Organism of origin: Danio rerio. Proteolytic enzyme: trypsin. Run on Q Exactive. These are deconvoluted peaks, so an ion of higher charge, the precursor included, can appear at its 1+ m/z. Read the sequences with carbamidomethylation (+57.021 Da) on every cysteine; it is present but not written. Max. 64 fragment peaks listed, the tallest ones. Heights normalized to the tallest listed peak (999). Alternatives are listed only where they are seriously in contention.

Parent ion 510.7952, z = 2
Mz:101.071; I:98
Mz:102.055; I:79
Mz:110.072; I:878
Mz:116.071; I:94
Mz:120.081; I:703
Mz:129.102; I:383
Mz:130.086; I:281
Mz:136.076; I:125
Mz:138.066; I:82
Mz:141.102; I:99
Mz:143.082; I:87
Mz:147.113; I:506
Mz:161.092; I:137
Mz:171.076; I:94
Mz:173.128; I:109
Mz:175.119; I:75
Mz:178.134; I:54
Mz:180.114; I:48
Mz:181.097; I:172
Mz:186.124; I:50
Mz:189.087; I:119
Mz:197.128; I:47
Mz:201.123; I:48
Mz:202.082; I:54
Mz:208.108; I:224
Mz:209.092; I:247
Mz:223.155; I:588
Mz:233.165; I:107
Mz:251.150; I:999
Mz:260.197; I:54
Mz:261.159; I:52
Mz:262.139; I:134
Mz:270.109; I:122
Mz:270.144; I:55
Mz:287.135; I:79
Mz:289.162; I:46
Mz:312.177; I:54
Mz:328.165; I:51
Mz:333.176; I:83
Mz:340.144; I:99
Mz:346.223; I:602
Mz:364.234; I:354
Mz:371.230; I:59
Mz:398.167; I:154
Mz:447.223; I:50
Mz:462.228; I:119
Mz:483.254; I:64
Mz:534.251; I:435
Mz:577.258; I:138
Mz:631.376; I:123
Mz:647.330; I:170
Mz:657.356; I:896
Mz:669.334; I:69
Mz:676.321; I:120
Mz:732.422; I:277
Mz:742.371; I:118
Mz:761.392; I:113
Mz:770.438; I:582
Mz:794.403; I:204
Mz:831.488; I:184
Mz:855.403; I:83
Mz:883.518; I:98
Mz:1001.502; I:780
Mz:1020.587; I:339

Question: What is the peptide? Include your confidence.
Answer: HLIPGDQIK [0.99]

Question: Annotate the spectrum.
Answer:
101.071: immonium Q
110.072: immonium H
129.102: y1-H2O
130.086: y1-NH3
147.113: y1
223.155: a2
251.150: b2
260.197: y2
270.109: internal-PGD
346.223: b3-H2O
364.234: b3
371.230: y3-NH3
398.167: internal-PGDQ
657.356: y6
761.392: b7
770.438: y7
883.518: y8
1020.587: p